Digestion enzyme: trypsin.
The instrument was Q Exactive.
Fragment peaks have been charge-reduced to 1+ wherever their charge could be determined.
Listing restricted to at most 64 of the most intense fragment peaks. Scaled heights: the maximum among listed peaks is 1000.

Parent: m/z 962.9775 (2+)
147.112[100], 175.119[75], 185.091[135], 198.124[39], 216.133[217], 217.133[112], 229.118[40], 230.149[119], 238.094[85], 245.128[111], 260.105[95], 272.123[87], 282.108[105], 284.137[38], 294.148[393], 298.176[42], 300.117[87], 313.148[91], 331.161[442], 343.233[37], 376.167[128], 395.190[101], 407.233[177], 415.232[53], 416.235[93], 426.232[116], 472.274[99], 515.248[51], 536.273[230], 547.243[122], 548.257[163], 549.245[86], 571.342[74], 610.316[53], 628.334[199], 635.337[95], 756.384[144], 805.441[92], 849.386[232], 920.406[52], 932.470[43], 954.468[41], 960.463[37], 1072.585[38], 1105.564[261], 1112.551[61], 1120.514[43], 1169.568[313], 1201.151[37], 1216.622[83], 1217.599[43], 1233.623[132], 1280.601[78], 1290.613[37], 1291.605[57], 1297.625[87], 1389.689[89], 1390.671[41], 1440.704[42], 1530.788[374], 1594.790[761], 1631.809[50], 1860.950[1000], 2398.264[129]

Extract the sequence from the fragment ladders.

The precursor at m/z 962.9775, charge 2+, has a neutral mass of 1923.940 Da.

y series read C-terminus first; origin at water plus a proton (19.018):
y1 147.112: +128.094 = K
y2 294.148: +147.036 = M(+15.99)
y3 407.233: +113.085 = L/I
y4 536.273: +129.040 = E
y5 635.337: +99.064 = V
y7 805.441: +170.104 = maybe A + V, or G + L/I; order not shown
y9 1112.551: +307.110 = maybe C(+57.02) + F; order not shown
y10 1169.568: +57.017 = G
y11 1297.625: +128.057 = Q
y 1594.790: +297.165 = a gap of unknown composition
MH+ exceeds the last y ion by 330.16, corresponding to a gap of unknown composition

b series, read from the N-terminus, beginning at a proton (1.007):
b2 216.133: +215.126 = maybe K + S; order not shown
b3 331.161: +115.028 = D
b5 515.248: +184.087 = maybe P + S; order not shown
b6 628.334: +113.086 = L/I
b7 756.384: +128.050 = Q
b9 960.463: +204.079 = maybe F + G; order not shown
b 1290.613: +330.150 = a gap of unknown composition
b 1389.689: +99.076 = V
b 1631.809: +242.120 = maybe E + L/I, or K + N, or N + Q; order not shown
The gap from the last b ion to the whole peptide (MH+, less water) is 275.13, which corresponds to maybe F + Q, or K + M(+15.99); order not shown

Given the precursor mass, the b ion at 960.463 and the y ion at 1112.551 break bonds that are 147.06 apart: F
Given the precursor mass, the b ion at 960.463 and the y ion at 805.441 break bonds that are 160.05 apart: C(+57.02)

The steps fix <215.126>D<184.087>LQGFC[Carbamidomethyl]<170.104>VELM[Oxidation]K, where a mass stands for residues that they leave open. Mass does not tell L from I, so L stands for either.

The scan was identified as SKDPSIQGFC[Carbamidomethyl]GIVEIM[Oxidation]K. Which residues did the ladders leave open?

The gap of 215.126 is SK, calculated 215.127.
The gap of 184.087 is PS, calculated 184.085.
The gap of 170.104 is GI, calculated 170.106.
Its calculated mass is 1923.943 Da, and the precursor gives 1923.940.

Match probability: 99%
Fragment annotation:
  1594.790 y14
  331.161 b3
  294.148 y2
  1530.788 y14-CH4SO
  1169.568 y10
  1105.564 y10-CH4SO
  536.273 y4
  216.133 b2
  628.334 b6
  407.233 y3
  548.257 y9-NH3(2+)
  756.384 b7
  185.091 internal PS
  1233.623 y11-CH4SO
  230.149 y2-CH4SO
  426.232 internal PSIQ
  282.108 internal DPS-H2O
  147.112 y1
  472.274 y4-CH4SO
  635.337 y5
  805.441 y7
  313.148 b3-H2O
  1389.689 b13
  300.117 internal DPS
  1297.625 y11
  1280.601 y11-NH3
  571.342 y5-CH4SO
  1112.551 y9
  610.316 b6-H2O
  515.248 b5
  1631.809 b15
  1120.514 b10
  298.176 internal PSI
  954.468 parent-NH3(2+)
  229.118 internal VE
  198.124 b2-H2O
  1290.613 b12
  960.463 b9
  343.233 y3-CH4SO